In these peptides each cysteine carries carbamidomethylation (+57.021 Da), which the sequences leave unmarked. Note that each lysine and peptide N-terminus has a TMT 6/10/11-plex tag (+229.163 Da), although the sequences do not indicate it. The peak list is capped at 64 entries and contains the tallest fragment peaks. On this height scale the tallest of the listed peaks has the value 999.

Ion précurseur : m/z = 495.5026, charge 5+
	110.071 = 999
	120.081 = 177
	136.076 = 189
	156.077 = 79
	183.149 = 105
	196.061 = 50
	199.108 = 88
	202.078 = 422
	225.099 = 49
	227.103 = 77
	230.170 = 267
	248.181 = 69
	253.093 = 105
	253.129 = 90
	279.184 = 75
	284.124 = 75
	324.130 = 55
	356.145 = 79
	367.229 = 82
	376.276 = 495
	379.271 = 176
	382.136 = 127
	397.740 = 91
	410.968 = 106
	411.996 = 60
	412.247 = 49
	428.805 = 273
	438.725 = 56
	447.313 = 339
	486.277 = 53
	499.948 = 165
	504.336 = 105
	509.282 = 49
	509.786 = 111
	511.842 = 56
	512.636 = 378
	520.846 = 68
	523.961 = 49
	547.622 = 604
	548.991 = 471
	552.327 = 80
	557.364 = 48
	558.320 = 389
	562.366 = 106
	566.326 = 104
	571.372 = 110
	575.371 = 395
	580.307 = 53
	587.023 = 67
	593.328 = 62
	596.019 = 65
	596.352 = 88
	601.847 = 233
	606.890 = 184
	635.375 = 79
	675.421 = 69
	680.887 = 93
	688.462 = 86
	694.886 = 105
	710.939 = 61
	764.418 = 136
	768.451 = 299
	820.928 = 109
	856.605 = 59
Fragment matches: 110.071 is imm. H | 225.099 is int DH-CO | 230.170 is tag ion | 253.093 is int DH | 324.130 is int HAD | 376.276 is y1 | 379.271 is b3 2+ | 428.805 is b4 2+ | 447.313 is y2 | 511.842 is b6-H2O 2+ | 512.636 is b11 3+ | 520.846 is b6 2+ | 557.364 is y3-H2O | 558.320 is b12 3+ | 562.366 is b7-H2O 2+ | 571.372 is b7 2+ | 575.371 is y3 | 596.019 is b13 3+ | 596.352 is b13 3+ isotope | 606.890 is b8 2+ | 675.421 is b9 2+ | 688.462 is y4 | 710.939 is b10 2+ | 768.451 is b11 2+ | 856.605 is b4
Peptide: KVAVPSTAHADHLIQAK (99%)
PTMs: only the fixed ones | Formula: C103[13C]12H192N27[15N]3O29 | Mass error: -0.8 ppm | Cleavages seen: 13 of 16 | Observed mass: 2472.477 Da | Cleavage: one end was not made by the enzyme | Order taken from the database: K1-A3, P5-S6

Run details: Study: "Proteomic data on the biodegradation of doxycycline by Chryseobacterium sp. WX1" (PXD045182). Taxonomy: Chryseobacterium sp. P567. Recorded for this sample: strain: WX1; material: cells; time: 24 h; medium: doxycycline degradation medium. The protease used was trypsin. The instrument in this experiment was Orbitrap Exploris 480; ions were fragmented by HCD.